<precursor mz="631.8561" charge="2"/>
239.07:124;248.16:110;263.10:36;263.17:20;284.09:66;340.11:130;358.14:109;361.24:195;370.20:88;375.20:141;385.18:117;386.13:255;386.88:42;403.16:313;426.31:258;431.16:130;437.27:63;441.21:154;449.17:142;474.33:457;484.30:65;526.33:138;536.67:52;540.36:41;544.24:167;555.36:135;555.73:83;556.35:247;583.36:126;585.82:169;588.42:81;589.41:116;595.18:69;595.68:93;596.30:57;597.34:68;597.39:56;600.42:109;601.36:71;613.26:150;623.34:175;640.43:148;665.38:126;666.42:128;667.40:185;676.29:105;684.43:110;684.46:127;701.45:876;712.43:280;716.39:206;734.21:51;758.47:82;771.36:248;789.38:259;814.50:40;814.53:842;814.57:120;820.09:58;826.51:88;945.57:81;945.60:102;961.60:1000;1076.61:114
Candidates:
1) (cam)-EDFLNLLLTK (0.35)
2) ED(cam)FLNLLLTK (0.20)
3) E(cam)DFLNLLLTK (0.20)
Same sequence; the site is what is uncertain.
Observed mass: 1261.698 Da
Fragment annotation under the best match:
961.60	y8
701.45	y6
814.53	y7
474.33	y4
789.38	b6
771.36	b6-H2O
361.24	y3
623.34	parent-NH3++
544.24	b4-H2O
449.17	b3
375.20	internal-FLN
431.16	b3-H2O
248.16	y2
684.43	y6-NH3
676.29	b5
284.09	b2-H2O
263.10	internal-DF

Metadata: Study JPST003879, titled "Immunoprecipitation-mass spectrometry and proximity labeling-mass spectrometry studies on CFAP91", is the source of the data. The biological material was derived from Mus musculus. Sample details: method: nanoLC-MS/MS, timsTOF Pro. Peptides were produced with trypsin as the protease.